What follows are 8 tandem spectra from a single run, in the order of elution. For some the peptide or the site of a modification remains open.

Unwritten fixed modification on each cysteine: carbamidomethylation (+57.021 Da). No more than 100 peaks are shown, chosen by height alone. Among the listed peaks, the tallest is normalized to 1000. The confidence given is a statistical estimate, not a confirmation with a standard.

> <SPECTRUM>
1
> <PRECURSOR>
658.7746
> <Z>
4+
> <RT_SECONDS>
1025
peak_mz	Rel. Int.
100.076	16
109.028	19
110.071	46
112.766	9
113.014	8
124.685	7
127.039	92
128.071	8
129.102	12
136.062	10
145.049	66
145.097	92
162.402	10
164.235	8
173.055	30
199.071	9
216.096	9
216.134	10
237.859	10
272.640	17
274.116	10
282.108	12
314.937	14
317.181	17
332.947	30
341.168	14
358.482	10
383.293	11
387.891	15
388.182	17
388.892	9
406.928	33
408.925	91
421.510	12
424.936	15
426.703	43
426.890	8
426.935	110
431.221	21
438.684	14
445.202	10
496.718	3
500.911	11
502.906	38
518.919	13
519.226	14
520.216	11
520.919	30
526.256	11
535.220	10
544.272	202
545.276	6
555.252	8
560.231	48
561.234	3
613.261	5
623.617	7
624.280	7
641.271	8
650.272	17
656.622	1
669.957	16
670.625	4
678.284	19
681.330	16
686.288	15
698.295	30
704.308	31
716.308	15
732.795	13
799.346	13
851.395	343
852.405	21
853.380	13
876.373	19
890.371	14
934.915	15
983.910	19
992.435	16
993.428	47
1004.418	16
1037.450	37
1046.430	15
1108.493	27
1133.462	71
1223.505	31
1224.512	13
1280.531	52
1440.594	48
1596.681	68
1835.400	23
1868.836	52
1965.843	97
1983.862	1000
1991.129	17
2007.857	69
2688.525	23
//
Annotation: -
Peptide call: not identified

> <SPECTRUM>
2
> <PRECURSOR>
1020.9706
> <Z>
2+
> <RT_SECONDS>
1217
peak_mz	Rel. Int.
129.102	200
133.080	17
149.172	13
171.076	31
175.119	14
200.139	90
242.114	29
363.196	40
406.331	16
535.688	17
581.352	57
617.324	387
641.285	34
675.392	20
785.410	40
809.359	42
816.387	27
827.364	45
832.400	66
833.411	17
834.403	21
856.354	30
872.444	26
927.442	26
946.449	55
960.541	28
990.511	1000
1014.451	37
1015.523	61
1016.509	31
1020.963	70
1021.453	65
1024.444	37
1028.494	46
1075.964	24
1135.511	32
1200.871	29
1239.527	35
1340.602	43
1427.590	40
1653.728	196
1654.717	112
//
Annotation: 175.119 = y1 +R, 363.196 = y3 +ST, 809.359 = y7, 1024.444 = y9 +SQ, 1239.527 = y11 +TN, 1340.602 = y12 +T, 1427.590 = y13 +S, 1653.728 = y15 +PE, 827.364 = y15++, 171.076 = b2-H2O, 242.114 = b3-H2O, 1020.963 = prec++, 1654.717 = y15 iso1
Peptide call: STAKPESTTNSQETTDSTR - 90%
Modified residues: none | Calculated monoisotopic mass: 2039.9243 Da | Residues whose order the peaks leave open: S1-K4, P5-E6, T9-N10, S11-Q12, E13-D16, S17-T18

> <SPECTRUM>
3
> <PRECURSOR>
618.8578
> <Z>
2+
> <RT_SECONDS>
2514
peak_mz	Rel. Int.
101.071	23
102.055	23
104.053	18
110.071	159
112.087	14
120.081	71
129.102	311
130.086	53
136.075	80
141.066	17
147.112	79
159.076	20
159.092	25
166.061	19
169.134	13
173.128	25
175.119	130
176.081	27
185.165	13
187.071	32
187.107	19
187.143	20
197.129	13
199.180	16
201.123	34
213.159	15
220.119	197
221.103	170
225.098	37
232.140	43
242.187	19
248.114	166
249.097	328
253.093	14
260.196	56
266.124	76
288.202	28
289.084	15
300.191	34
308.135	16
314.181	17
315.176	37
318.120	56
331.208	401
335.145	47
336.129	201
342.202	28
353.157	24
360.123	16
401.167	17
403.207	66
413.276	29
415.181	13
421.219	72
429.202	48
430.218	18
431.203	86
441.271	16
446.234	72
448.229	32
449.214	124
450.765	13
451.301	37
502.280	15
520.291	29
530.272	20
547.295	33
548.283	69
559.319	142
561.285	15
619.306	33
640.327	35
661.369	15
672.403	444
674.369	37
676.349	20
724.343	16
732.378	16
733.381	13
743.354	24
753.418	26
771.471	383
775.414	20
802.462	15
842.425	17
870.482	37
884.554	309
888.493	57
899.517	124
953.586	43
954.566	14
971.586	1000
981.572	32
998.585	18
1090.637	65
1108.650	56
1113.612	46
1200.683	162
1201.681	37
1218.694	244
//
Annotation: 175.119 = y1 +R, 232.140 = y2 +G, 331.208 = y3 +V, 446.234 = y4 +D, 559.319 = y5 +L, 672.403 = y6 +L, 771.471 = y7 +V, 884.554 = y8 +L, 971.586 = y9 +S, 1108.650 = y10 +H, 266.124 = b2 +QH, 353.157 = b3 +S, 314.181 = y3-NH3, 954.566 = y9-NH3, 1090.637 = y10-H2O, 248.114 = b2-H2O, 249.097 = b2-NH3, 335.145 = b3-H2O, 336.129 = b3-NH3, 448.229 = b4-H2O, 449.214 = b4-NH3, 547.295 = b5-H2O, 548.283 = b5-NH3, 661.369 = b6-NH3, 888.493 = b8-H2O, 101.071 = a1, 173.128 = SL-CO internal, 185.165 = LV-CO internal, 201.123 = SL internal, 213.159 = LV internal, 225.098 = HS internal, 300.191 = SLV internal, 342.202 = LLD internal, 413.276 = SLVL internal, 441.271 = VLLD internal, 110.071 = immonium H, 112.087 = immonium R-NH3
Peptide call: QHSLVLLDVGR - 99%
Modified residues: none | Calculated monoisotopic mass: 1235.6986 Da | Residues whose order the peaks leave open: none

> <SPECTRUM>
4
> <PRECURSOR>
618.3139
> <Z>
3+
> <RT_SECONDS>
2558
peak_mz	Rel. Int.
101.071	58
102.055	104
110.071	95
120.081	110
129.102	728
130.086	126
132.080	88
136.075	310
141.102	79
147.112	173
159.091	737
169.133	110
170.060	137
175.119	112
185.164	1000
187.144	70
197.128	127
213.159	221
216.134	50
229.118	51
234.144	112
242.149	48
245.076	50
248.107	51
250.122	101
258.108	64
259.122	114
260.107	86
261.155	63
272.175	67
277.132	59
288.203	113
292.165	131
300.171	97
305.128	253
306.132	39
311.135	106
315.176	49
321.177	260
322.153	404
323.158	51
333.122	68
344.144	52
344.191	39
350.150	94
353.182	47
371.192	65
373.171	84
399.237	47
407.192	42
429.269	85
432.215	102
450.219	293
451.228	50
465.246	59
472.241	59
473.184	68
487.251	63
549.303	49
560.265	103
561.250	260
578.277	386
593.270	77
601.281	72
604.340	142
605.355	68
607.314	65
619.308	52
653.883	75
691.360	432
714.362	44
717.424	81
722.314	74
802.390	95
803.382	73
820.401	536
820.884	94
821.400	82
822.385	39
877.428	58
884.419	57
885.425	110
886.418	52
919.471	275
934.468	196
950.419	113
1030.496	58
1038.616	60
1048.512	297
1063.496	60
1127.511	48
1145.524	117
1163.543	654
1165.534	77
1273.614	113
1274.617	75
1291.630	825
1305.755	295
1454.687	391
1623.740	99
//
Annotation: 147.112 = y1 +K, 234.144 = y2 +S, 321.177 = y3 +S, 450.219 = y4 +E, 578.277 = y5 +Q, 691.360 = y6 +I, 820.401 = y7 +E, 919.471 = y8 +V, 1048.512 = y9 +E, 1163.543 = y10 +D, 1291.630 = y11 +K, 1454.687 = y12 +Y, 820.884 = y13++ +W, 877.428 = y14++ +L, 213.159 = b2 +VL, 399.237 = b3 +W, 934.468 = b7, 129.102 = y1-H2O, 130.086 = y1-NH3, 216.134 = y2-H2O, 560.265 = y5-H2O, 561.250 = y5-NH3, 802.390 = y7-H2O, 803.382 = y7-NH3, 451.228 = y8-H2O++, 1030.496 = y9-H2O, 1145.524 = y10-H2O, 1273.614 = y11-H2O, 1623.740 = y13-NH3, 185.164 = a2, 229.118 = EV internal, 242.149 = IQ internal, 245.076 = DE internal, 258.108 = QE internal, 272.175 = LW-CO internal, 292.165 = YK internal, 300.171 = LW internal, 322.153 = WY-CO internal, 344.144 = DEV internal, 350.150 = WY internal, 353.182 = EIQ-H2O internal, 371.192 = EIQ internal, 373.171 = KDE internal, 407.192 = YKD internal, 472.241 = KDEV internal, 473.184 = DEVE internal, 593.270 = WYKD internal, 101.071 = immonium Q, 102.055 = immonium E, 136.075 = immonium Y, 159.091 = immonium W, 323.158 = WY-CO internal iso1, 821.400 = y7 iso1, 1274.617 = y11-H2O iso1
Peptide call: VLWYKDEVEIQESSK - 99%
Modified residues: none | Calculated monoisotopic mass: 1851.9254 Da | Residues whose order the peaks leave open: none

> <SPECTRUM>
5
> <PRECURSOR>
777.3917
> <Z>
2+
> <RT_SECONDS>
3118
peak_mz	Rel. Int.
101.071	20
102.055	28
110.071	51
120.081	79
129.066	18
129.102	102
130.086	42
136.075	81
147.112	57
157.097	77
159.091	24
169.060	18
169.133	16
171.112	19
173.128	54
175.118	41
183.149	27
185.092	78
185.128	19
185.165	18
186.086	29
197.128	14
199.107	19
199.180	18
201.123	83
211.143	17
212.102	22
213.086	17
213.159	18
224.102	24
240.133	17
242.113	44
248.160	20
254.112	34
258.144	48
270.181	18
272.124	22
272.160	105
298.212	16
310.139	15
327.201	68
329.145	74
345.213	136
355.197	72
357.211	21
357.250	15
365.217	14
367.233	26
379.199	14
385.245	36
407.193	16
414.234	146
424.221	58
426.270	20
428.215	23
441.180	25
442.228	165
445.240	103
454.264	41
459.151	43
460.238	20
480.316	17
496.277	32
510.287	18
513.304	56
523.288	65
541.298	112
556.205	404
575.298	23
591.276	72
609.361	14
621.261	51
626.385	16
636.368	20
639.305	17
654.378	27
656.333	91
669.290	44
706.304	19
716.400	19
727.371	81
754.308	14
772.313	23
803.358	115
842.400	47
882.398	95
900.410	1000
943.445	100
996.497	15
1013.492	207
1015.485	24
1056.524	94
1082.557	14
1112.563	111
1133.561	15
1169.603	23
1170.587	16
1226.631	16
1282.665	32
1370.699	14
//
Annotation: 147.112 = y1 +K, 248.160 = y2 +T, 345.213 = y3 +P, 460.238 = y4 +D, 591.276 = y5 +M, 706.304 = y6 +D, 803.358 = y7 +P, 900.410 = y8 +P, 1013.492 = y9 +L, 1112.563 = y10 +V, 1282.665 = y12 +GL, 185.092 = b2 +SP, 272.124 = b3 +S, 329.145 = b4 +G, 442.228 = b5 +L, 541.298 = b6 +V, 654.378 = b7 +L, 129.102 = y1-H2O, 130.086 = y1-NH3, 327.201 = y3-H2O, 882.398 = y8-H2O, 254.112 = b3-H2O, 424.221 = b5-H2O, 523.288 = b6-H2O, 636.368 = b7-H2O, 157.097 = a2, 414.234 = a5, 513.304 = a6, 626.385 = a7, 171.112 = GL internal, 183.149 = LP-CO internal, 185.165 = LV-CO internal, 199.107 = PT internal, 211.143 = LP internal, 213.086 = PD internal, 213.159 = LV internal, 224.102 = PSG-H2O internal, 240.133 = SGL-H2O internal, 242.113 = PSG internal, 258.144 = SGL internal, 270.181 = GLV internal, 310.139 = PPD internal, 355.197 = PSGL internal, 357.211 = SGLV internal, 441.180 = PPDM internal, 454.264 = PSGLV internal, 459.151 = PDMD internal, 556.205 = PPDMD internal
Peptide call: SPSGLVLPPDMDPTK - 90%
Modified residues: none | Calculated monoisotopic mass: 1552.7807 Da | Residues whose order the peaks leave open: S1-P2
Probable second peptide in the scan: SIALLLTDAPNPNSK [z=2] - 201.123 = b2, 272.160 = b3, 385.245 = b4, 445.240 = y4, 656.333 = y6, 727.371 = y7, 842.400 = y8, 943.445 = y9, 1056.524 = y10

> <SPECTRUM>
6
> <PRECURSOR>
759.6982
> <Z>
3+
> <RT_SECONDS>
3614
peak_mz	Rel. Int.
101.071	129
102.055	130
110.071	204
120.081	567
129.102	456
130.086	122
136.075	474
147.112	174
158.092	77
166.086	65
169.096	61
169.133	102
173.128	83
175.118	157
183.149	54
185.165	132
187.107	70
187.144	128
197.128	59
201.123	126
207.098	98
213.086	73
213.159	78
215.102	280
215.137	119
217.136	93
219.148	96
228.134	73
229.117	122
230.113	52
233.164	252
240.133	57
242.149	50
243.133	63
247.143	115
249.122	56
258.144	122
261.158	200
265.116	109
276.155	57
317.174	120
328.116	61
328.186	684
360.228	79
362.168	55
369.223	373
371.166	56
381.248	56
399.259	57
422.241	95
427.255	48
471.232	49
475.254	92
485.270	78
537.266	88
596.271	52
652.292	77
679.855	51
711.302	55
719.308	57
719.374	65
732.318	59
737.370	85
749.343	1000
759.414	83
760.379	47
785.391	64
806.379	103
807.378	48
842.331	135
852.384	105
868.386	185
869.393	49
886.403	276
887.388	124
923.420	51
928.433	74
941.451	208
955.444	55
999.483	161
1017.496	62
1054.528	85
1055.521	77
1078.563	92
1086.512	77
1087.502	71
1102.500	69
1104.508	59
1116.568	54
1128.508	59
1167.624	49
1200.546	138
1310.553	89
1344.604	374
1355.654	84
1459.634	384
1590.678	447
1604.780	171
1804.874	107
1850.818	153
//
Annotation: 147.112 = y1 +K, 422.241 = y3 +FQ, 537.266 = y4 +D, 652.292 = y5 +D, 749.343 = y6 +P, 886.403 = y7 +H, 999.483 = y8 +I, 1086.512 = y9 +S, 1200.546 = y10 +N, 1344.604 = y12 +GS, 1459.634 = y13 +D, 1590.678 = y14 +M, 852.384 = y15++ +L, 1850.818 = y16 +F, 215.102 = b2 +VD, 328.186 = b3 +L, 427.255 = b4 +V, 928.433 = b17++, 129.102 = y1-H2O, 130.086 = y1-NH3, 258.144 = y2-NH3, 732.318 = y6-NH3, 868.386 = y7-H2O, 187.107 = a2, 399.259 = a4, 173.128 = SI-CO internal, 185.165 = LV-CO internal, 201.123 = SI internal, 213.086 = PD internal, 213.159 = LV internal, 219.148 = VF-CO internal, 229.117 = DL internal, 233.164 = FL-CO internal, 247.143 = VF internal, 261.158 = FL internal, 360.228 = LVF internal, 475.254 = DLVF internal, 101.071 = immonium Q, 110.071 = immonium H, 120.081 = immonium F, 869.393 = y7-H2O iso1
Peptide call: VDLVFLMDGSNSIHPDDFQK - 99%
Modified residues: none | Calculated monoisotopic mass: 2276.0783 Da | Residues whose order the peaks leave open: V1-D2, G9-S10, F18-Q19

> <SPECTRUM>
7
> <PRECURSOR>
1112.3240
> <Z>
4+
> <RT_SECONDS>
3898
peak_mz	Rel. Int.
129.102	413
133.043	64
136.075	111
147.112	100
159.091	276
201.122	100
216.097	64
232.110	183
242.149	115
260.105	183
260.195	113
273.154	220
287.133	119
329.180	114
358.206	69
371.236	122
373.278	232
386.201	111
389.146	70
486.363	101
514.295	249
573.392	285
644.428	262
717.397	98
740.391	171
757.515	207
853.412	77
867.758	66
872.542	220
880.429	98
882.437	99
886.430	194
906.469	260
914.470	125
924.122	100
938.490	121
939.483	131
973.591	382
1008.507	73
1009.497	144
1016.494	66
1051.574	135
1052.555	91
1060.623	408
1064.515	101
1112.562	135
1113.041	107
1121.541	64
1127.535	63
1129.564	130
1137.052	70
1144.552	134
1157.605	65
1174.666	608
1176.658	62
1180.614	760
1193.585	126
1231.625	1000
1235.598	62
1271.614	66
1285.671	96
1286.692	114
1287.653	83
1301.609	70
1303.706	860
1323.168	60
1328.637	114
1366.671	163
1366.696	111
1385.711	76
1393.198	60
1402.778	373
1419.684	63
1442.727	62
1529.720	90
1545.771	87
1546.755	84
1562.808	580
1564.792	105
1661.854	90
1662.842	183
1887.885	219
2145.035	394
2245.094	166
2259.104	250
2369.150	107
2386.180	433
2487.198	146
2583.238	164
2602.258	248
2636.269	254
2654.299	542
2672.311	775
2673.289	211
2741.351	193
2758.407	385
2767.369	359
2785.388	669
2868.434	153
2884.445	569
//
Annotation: 147.112 = y1 +K, 260.195 = y2 +I, 373.278 = y3 +L, 486.363 = y4 +I, 573.392 = y5 +S, 644.428 = y6 +A, 757.515 = y7 +L, 872.542 = y8 +D, 973.591 = y9 +T, 1060.623 = y10 +S, 1174.666 = y11 +N, 1303.706 = y12 +E, 1402.778 = y13 +V, 1562.808 = y14 +C, 1661.854 = y15 +V, 242.149 = b3 +AGI, 329.180 = b4 +S, 386.201 = b5 +G, 514.295 = b6 +K, 740.391 = b8 +PE, 938.490 = b10 +PT, 1051.574 = b11 +I, 1180.614 = b12 +E, 1366.696 = b13 +W, 1887.885 = b17, 1008.507 = b18++ +K, 2145.035 = b19 +E, 1129.564 = b20++ +L, 2386.180 = b21 +Q, 1193.585 = b21++, 2487.198 = b22 +T, 867.758 = b23+++ +N, 2672.311 = b24 +A, 2785.388 = b25 +L, 1393.198 = b25++, 2884.445 = b26 +V, 1442.727 = b26++, 129.102 = y1-H2O, 1286.692 = y12-NH3, 1545.771 = y14-NH3, 1064.515 = b19-NH3++, 2369.150 = b21-NH3, 1235.598 = b22-NH3++, 2583.238 = b23-H2O, 2654.299 = b24-H2O, 2767.369 = b25-H2O, 358.206 = a5, 201.122 = IS internal, 216.097 = TN internal, 232.110 = VC-CO internal, 260.105 = VC internal, 273.154 = SGK internal, 287.133 = TNA internal, 389.146 = CVE internal, 133.043 = immonium C(cam), 136.075 = immonium Y, 159.091 = immonium W
Peptide call: AGISGKPEPTIEWYKDDKELQTNALVCVENSTDLASILIK - 99%
Modified residues: only the fixed ones | Calculated monoisotopic mass: 4445.2676 Da | Residues whose order the peaks leave open: A1-I3, P7-E8, P9-T10, Y14-D17

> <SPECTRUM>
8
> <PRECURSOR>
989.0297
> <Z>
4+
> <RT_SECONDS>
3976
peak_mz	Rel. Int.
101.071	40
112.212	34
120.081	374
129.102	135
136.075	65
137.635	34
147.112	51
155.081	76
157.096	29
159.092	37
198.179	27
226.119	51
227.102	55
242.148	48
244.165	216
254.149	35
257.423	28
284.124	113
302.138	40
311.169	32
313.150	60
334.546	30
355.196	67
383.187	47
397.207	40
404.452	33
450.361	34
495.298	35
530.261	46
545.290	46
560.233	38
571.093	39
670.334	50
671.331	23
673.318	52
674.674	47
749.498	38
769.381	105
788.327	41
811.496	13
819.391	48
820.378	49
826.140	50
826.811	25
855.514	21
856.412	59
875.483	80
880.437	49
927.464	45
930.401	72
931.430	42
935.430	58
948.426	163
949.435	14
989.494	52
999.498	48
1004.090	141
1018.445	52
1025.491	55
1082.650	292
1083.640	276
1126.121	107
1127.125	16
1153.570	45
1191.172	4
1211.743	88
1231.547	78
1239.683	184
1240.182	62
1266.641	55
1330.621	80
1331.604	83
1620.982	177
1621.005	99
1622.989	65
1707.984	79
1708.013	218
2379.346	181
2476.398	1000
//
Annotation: 147.112 = y1 +K, 244.165 = y2 +P, 545.290 = y5 +TAE, 1082.650 = y10, 1621.005 = y15, 1708.013 = y16 +S, 2379.346 = y24, 2476.398 = y25 +P, 826.140 = y25+++, 302.138 = b3 +EAT, 819.391 = b7, 948.426 = b8 +E, 1231.547 = b11 +PEG, 1330.621 = b12 +V, 129.102 = y1-H2O, 355.196 = y3-H2O, 284.124 = b3-H2O, 397.207 = b4-H2O, 673.318 = b6-NH3, 930.401 = b8-H2O, 155.081 = PG internal, 157.096 = GV internal, 226.119 = PGA internal, 227.102 = EP internal, 242.148 = LQ internal, 313.150 = PGAS internal, 530.261 = PEGVF internal, 101.071 = immonium Q, 120.081 = immonium F, 949.435 = b8 iso1
Peptide call: EATLQFEEPEGVFPGASSAAQVSPVTIKPLITLTAEPK - 90%
Modified residues: none | Calculated monoisotopic mass: 3952.0721 Da | Residues whose order the peaks leave open: E1-T3, L4-E7, P9-G11, G15-V22, P24-K28, P29-L33, T34-E36

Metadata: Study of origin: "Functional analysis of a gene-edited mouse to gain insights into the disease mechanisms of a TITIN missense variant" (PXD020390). Organism of origin: Mus musculus. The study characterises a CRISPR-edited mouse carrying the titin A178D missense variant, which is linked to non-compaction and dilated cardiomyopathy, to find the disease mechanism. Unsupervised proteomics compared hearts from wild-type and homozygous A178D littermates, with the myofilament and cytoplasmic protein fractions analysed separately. Recorded for this sample: material: heart. The proteins underwent trypsin digestion. Spectra were acquired on Q Exactive.